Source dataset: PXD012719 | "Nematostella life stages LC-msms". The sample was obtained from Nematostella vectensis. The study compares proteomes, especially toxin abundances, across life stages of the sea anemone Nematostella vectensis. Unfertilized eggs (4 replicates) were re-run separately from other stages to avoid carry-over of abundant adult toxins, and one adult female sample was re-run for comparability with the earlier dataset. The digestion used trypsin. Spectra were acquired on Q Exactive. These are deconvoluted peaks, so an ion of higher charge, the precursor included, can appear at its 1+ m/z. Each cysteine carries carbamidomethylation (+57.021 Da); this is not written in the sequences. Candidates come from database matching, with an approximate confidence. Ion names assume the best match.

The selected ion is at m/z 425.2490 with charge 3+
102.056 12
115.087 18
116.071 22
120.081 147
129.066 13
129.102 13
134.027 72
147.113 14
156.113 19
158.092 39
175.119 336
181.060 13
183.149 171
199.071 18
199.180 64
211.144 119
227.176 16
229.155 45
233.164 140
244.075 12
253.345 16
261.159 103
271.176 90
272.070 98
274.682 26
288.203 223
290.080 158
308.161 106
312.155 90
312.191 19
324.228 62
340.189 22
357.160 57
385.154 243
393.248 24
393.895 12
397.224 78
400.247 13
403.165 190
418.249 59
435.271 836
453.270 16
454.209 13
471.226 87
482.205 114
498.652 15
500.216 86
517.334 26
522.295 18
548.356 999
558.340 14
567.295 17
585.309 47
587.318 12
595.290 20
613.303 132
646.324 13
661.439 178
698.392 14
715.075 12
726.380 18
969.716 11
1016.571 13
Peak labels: 175.119 = y_1 +R | 288.203 = y_2 +L | 435.271 = y_3 +F | 548.356 = y_4 +I | 274.682 = y_4²⁺ | 661.439 = y_5 +I | 290.080 = b_2 +EC | 403.165 = b_3 +L | 500.216 = b_4 +P | 613.303 = b_5 +L | 726.380 = b_6 +I | 158.092 = y_1-NH3 | 271.176 = y_2-NH3 | 418.249 = y_3-NH3 | 272.070 = b_2-H2O | 385.154 = b_3-H2O | 482.205 = b_4-H2O | 595.290 = b_5-H2O | 102.056 = a_1 | 585.309 = a_5 | 698.392 = a_6 | 183.149 = int. LP-CO | 199.180 = int. LI-CO | 211.144 = int. LP | 227.176 = int. LI | 233.164 = int. IF-CO | 261.159 = int. IF | 324.228 = int. LPL | 120.081 = imm. F
Plausible peptides: {"ECLPLIIFLR": "confident, 99%"}
Modified residues: only the fixed ones
Elemental formula: C60H100N14O14S
Calculated mass: 1272.7264 Da
Source protein: 40S ribosomal protein S4 (NEMVEDRAFT_v1g173646, A7SRV8)
Residues: 40-49
Taxon: Nematostella vectensis
Observed mass: 1272.725 Da